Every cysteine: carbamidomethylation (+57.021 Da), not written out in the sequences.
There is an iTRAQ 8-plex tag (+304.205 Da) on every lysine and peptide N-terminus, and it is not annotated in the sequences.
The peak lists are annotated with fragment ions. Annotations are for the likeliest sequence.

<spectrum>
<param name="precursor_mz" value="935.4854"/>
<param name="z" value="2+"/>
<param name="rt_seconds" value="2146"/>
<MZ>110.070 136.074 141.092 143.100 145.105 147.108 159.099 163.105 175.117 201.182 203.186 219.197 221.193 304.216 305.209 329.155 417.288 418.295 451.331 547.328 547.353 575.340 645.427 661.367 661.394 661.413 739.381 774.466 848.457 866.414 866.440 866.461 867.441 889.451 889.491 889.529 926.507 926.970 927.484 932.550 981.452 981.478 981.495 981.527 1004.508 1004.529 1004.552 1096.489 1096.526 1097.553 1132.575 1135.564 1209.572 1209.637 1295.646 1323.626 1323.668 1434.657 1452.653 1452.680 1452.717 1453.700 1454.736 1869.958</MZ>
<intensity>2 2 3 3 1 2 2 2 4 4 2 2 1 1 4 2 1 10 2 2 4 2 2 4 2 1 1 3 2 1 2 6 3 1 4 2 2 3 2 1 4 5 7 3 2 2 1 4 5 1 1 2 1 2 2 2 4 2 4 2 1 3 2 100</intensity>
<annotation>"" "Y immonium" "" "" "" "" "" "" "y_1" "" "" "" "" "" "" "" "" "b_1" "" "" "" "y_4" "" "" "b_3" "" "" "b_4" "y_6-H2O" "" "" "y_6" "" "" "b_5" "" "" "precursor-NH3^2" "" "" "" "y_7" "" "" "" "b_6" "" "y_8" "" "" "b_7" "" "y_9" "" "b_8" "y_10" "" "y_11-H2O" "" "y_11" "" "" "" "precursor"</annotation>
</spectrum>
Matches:
#1 IENIN[Deamidated]DQYWTLR (high, 99%)
PTMs: deamidation on N5
Formula: C77[13C]7H128N21[15N]O26
Calculated mass: 1868.9575 Da
Matched intensity: 61%
Cleavages seen: 9 of 11
Stretches of unproven order: W9-L11

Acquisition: This sample is of Arachis hypogaea origin. The protein sample was treated with trypsin for digestion. The experiment used TripleTOF 5600 as its mass spectrometer.